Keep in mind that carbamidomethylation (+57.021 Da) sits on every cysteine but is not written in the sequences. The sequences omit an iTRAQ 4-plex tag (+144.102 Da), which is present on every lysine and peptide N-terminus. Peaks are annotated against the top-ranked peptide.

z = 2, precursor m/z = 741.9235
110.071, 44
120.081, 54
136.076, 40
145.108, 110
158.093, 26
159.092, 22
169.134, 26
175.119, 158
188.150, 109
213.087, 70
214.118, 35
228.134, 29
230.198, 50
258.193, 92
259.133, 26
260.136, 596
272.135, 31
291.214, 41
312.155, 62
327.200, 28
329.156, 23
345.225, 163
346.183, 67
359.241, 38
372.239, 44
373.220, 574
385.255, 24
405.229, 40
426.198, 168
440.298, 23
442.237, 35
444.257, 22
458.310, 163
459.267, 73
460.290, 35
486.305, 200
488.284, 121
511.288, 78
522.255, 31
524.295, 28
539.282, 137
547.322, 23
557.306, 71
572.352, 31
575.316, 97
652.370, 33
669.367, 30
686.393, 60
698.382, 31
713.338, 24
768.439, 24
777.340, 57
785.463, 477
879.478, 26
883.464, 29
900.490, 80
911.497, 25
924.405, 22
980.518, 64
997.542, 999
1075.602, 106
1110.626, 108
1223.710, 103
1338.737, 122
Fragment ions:
997.542  y9
260.136  b1
373.220  b2
785.463  y7
486.305  b3
426.198  int. PDVN
458.310  a3
345.225  a2
175.119  y1
539.282  int. PDVNI
145.108  tag ion
1110.626  y10
1223.710  y11
900.490  y8
459.267  y4
213.087  int. PD
346.183  y3
980.518  y9-NH3
312.155  int. PDV
686.393  y6
214.118  int. VN
442.237  y4-NH3
652.370  int. PDVNII
572.352  y5
698.382  b5
272.135  y2-NH3
669.367  y6-NH3
228.134  int. NI
883.464  y8-NH3
327.200  int. VNI
158.093  y1-NH3
911.497  b7
768.439  y7-NH3
329.156  y3-NH3
Ranked matches: {"DLLPDVNIIGNR": 0.99}
Molecular formula: C62[13C]3H111N18[15N]O20
Calculated monoisotopic mass: 1481.8324 Da
Error: +0.0 ppm
Explained intensity: 76%
Bond coverage: 10 of 11
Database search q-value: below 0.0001
From protein: Disintegrin and metalloproteinase domain-containing protein 7 (Adam7, O35227)
Precursor neutral mass: 1481.832 Da
Order not shown by the fragments: G10-N11

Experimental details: The sample was obtained from Mus musculus. Recorded for this sample: material: sperm; itraq mix: Cmtm4 knockout and wild type. Peptides were produced with trypsin as the protease. Acquisition instrument: Q Exactive.